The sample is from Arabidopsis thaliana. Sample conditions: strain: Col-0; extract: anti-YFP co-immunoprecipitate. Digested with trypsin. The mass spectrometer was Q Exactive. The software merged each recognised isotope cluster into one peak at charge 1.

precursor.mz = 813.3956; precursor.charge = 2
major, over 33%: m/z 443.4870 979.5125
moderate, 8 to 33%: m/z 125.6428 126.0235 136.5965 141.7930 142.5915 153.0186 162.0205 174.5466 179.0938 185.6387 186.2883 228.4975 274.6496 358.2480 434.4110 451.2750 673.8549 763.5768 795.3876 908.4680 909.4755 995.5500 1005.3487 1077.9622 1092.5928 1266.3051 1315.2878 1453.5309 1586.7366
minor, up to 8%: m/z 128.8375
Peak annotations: y6 795.3876 | y7 +I 908.4680 | y8 +A 979.5125 | y9 +L 1092.5928 | y7 isotope 909.4755
Candidates:
1. SNGQM[+15.9949]LAINEIYEK (prob. 90%)
Modified residues: oxidation on M5
Formula: C69H112N18O25S
Calculated monoisotopic mass: 1624.7767 Da
Bond coverage: 4 of 13
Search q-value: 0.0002
Observed mass: 1624.777 Da
Residues whose order the peaks leave open: S1-M5, N9-K14